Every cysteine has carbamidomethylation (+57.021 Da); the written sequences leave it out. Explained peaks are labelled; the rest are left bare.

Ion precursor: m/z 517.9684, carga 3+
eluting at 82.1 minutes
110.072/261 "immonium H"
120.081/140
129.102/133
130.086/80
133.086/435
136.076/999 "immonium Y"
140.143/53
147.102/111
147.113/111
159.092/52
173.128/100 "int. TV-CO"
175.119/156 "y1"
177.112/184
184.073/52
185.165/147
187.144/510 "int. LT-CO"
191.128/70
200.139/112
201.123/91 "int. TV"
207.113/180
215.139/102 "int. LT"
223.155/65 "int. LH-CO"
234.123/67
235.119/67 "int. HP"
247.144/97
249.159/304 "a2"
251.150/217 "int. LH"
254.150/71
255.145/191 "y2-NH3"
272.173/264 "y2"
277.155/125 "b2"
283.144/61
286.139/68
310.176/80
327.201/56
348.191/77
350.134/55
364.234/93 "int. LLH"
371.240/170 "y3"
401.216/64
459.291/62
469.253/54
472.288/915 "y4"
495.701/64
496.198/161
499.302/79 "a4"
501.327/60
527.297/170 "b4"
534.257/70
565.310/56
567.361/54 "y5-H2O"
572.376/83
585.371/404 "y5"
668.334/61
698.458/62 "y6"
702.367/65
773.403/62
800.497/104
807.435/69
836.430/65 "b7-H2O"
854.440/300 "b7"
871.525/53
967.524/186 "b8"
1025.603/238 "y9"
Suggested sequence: YLLHPTEILTVPR
Estimated confidence: very high
Intensity explained: 63%
Cleavages seen: 8 of 12
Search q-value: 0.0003
Species: Phaffia rhodozyma
Precursor neutral mass: 1550.883 Da

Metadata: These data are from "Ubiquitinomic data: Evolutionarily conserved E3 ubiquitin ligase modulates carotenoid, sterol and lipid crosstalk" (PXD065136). Organism of origin: Phaffia rhodozyma. Conditions of this sample: strain: CBS 6938; material: cells; time: 12 h culture; extract: K-ε-GG ubiquitin remnant peptide enrichment. Digested with trypsin. Tandem mass spectra were obtained on Q Exactive HF-X by means of HCD fragmentation.